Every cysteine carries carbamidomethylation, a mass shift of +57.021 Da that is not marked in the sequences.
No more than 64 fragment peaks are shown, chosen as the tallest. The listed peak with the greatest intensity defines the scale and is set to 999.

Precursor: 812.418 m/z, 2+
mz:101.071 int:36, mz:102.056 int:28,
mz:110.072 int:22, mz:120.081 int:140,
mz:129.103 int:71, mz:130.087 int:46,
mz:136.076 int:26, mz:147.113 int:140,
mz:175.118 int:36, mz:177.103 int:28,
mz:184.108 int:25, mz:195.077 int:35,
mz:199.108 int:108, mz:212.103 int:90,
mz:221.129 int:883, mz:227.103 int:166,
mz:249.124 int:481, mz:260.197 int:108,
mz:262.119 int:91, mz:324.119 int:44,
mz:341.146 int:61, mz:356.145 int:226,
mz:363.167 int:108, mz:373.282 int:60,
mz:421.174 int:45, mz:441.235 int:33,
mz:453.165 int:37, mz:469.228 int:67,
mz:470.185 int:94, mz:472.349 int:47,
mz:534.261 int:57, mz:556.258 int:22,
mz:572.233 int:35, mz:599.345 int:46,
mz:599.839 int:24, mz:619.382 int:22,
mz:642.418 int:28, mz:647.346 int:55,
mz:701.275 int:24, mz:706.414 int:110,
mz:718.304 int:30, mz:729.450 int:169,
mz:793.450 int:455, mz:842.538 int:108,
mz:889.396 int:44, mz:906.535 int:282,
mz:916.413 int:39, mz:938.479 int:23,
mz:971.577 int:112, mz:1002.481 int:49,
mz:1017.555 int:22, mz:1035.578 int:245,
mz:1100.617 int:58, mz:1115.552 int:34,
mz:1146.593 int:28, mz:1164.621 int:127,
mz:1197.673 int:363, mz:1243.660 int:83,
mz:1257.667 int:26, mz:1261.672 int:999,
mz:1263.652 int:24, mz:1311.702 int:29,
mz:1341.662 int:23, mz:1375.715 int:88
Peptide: TFNPEEISSM[Oxidation]VLLK [0.99]
Modifications: oxidation on M10 | Elemental formula: C72H118N16O24S | Intensity explained: 89% | Backbone bonds with an ion: 12 of 13 | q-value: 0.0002 | Organism: Trypanosoma brucei | Order not shown by the fragments: T1-F2
Peaks accounted for: y(1) = 147.113, y(2) = 260.197, y(3) = 373.282, y(4) = 472.349, y(5) = 619.382, y(6) = 706.414, y(7) = 793.450, y(8) = 906.535, y(9) = 1035.578, y(10) = 1164.621, y(11) = 1261.672, y(12) = 1375.715, b(2) = 249.124, b(3) = 363.167, b(6) = 718.304, y(1)-H2O = 129.103, y(1)-NH3 = 130.087, y(6)-CH4SO = 642.418, y(7)-CH4SO = 729.450, y(8)-CH4SO = 842.538, y(9)-CH4SO = 971.577, y(10)-CH4SO = 1100.617, y(11)-CH4SO = 1197.673, y(11)-H2O = 1243.660, b(5)-NH3 = 572.233, b(6)-NH3 = 701.275, a(2) = 221.129, NP-CO internal = 184.108, PE-CO internal = 199.108, NP internal = 212.103, PE internal = 227.103, FN internal = 262.119, NPE internal = 341.146, PEE internal = 356.145, SSM[Oxidation]V internal = 421.174, PEEI internal = 469.228, NPEE internal = 470.185, PEEIS internal = 556.258, immonium E = 102.056, immonium F = 120.081

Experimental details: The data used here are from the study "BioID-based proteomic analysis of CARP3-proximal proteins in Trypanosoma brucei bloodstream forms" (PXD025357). The sample analysed here came from Trypanosoma brucei. Peptides were generated by digestion with trypsin. The instrument was Q Exactive. The peak lists were processed by MaxQuant, which moves fragments of known charge to their 1+ m/z.